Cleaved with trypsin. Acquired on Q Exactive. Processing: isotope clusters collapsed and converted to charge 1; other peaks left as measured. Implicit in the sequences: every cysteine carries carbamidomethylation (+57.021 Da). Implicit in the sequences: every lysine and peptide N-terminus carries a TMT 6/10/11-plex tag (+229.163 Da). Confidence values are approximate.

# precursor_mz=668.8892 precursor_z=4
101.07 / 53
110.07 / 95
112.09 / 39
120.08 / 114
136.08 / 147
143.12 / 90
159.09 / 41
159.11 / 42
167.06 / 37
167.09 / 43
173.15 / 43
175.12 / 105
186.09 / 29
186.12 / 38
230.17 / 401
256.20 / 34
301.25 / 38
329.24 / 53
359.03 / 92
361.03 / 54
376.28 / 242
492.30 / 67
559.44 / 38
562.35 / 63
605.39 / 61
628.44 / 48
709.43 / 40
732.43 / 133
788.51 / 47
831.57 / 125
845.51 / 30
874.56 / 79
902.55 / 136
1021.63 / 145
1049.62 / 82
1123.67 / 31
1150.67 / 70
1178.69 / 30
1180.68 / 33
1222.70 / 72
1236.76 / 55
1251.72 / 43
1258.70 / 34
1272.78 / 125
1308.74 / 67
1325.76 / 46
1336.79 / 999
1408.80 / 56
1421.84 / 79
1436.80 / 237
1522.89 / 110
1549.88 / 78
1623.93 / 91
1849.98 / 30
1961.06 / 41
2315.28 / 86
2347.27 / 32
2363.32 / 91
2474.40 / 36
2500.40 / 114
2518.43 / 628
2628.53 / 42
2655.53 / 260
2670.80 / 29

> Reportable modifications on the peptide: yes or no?
No, nothing to report.

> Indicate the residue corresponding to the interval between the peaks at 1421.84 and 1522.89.
Delta = 101.05; match: threonine (T) (residue mass 101.05).

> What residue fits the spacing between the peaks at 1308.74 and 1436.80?
Between the peaks lies a gap of 128.06, matching glutamine (Q), for which the residue mass is 128.06.

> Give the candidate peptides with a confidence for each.
- KSNNFTTGQIYESVIRK - 99%

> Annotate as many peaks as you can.
101.07 is imm. Q; 112.09 is imm. R-NH3; 120.08 is imm. F; 136.08 is imm. Y; 230.17 is whole tag; 376.28 is y1; 559.44 is a1; 628.44 is y3-NH3; 788.51 is b3; 831.57 is y5; 874.56 is a4; 902.55 is b4; 1021.63 is a5; 1049.62 is b5; 1123.67 is y7; 1150.67 is b6; 1236.76 is y8; 1251.72 is b7; 1308.74 is b8; 1408.80 is a9; 1421.84 is y10; 1436.80 is b9; 1522.89 is y11; 1549.88 is b10; 1623.93 is y12

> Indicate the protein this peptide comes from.
CTP synthase (pyrG, Q0KCE5), residues 85 to 101.

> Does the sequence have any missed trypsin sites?
Uncut after K1 and R16; total 2.